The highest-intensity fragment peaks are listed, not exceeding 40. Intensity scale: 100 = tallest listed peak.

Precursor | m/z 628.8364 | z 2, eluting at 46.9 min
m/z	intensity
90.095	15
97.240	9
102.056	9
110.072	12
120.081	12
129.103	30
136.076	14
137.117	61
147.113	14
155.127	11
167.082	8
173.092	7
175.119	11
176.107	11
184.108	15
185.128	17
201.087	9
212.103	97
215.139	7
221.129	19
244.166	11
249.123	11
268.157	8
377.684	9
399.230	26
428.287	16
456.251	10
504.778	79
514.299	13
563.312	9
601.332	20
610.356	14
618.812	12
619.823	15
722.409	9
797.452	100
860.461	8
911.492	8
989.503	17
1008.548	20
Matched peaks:
147.113 → y1+ +K
514.299 → y5+
601.332 → y6+ +S
797.452 → y8+ +PV
399.230 → y8++
911.492 → y9+ +N
456.251 → y9++
1008.548 → y10+ +P
504.778 → y10++
249.123 → b2+ +FT
129.103 → y1-H2O+
221.129 → a2+
184.108 → internal PN-CO
212.103 → internal PN
120.081 → Imm-F
Rank 1: FTPNPVSPAAQK
How sure: secure, 99%
Modifications: none | Theoretical neutral mass: 1255.6561 Da | Error: +1.7 ppm | Explained intensity: 59% | Cleavages seen: 6 of 11

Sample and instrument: Species sampled: Drosophila melanogaster. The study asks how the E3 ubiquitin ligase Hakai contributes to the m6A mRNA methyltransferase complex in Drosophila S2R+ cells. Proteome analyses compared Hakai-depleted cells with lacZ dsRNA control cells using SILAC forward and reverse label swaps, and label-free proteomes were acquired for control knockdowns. The sample: strain: S2R+; material: cells; silac mix: Hakai knockdown (heavy) vs lacZ control knockdown (light), forward. Digestion of the proteins employed trypsin. Acquired on Q Exactive Plus with HCD.